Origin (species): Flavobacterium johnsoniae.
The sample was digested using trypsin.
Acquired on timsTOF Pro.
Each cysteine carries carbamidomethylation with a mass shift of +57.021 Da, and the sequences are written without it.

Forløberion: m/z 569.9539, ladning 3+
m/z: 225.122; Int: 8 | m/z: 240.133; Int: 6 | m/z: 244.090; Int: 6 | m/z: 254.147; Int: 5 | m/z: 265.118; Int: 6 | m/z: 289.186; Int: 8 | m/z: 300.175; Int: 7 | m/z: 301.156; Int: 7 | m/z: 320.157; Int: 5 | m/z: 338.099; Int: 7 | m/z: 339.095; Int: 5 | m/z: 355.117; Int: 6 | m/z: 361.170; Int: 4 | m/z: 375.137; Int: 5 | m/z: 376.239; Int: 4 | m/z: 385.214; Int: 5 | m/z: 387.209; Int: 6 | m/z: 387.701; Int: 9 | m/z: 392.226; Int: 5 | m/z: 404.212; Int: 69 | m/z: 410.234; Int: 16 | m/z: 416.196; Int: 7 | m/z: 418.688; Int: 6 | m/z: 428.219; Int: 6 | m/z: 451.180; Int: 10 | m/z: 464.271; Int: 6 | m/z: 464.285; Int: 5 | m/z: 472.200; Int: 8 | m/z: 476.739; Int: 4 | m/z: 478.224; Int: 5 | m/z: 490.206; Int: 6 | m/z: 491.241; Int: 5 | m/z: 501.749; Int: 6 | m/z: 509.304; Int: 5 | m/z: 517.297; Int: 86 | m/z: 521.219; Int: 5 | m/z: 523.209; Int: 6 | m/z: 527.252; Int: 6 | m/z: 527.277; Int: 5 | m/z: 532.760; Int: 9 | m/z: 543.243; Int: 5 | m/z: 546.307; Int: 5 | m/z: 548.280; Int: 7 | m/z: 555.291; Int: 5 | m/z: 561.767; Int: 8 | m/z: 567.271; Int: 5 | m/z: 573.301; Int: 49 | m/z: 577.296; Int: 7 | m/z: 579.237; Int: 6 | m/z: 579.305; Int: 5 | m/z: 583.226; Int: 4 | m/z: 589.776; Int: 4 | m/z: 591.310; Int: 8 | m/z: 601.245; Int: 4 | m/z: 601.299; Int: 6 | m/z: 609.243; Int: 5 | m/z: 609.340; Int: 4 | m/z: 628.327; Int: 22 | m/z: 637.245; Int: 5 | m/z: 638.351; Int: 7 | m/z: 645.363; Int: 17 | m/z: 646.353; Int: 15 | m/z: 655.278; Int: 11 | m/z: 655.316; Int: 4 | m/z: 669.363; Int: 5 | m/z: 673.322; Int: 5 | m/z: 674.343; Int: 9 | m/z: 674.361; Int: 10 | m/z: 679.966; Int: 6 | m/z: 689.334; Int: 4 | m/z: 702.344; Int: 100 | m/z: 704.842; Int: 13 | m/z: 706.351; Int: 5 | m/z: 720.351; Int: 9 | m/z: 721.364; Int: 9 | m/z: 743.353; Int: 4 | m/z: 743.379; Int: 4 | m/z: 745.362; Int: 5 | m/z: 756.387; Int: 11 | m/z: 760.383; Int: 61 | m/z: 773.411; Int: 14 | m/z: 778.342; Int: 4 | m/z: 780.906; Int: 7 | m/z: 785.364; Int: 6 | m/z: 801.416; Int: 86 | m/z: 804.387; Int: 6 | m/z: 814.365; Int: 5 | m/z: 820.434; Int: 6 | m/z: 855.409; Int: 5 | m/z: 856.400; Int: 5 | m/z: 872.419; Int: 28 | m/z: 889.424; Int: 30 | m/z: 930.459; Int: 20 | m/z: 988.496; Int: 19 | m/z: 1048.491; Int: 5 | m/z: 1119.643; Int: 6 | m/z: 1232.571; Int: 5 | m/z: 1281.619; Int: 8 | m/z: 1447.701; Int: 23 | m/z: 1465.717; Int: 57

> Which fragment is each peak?
289.19 y3 +AAK
404.21 y4 +D
517.30 y5 +I
645.36 y6 +Q
760.38 y7 +D
889.42 y8 +E
988.50 y9 +V
704.84 y12++ +KYE
1465.72 y13 +G
591.31 b5
720.35 b6 +E
628.33 y6-NH3
743.35 y7-NH3
1447.70 y13-H2O
780.91 y14-H2O++
225.12 b2-H2O
410.23 b4-H2O
573.30 b5-H2O
702.34 b6-H2O
801.42 b7-H2O
930.46 b8-H2O
244.09 int(DQ)
472.20 int(VEDQ)
521.22 int(YEVE)

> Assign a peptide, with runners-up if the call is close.
#1 ELGKYEVEDQIDAAK (0.99)

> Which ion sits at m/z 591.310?
The annotation at m/z 591.310 is b5, which stands for the first 5 residues (ELGKY), charge 1+.

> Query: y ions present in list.
y3, y4, y5, y6, y7, y8, y9, y12 and y13.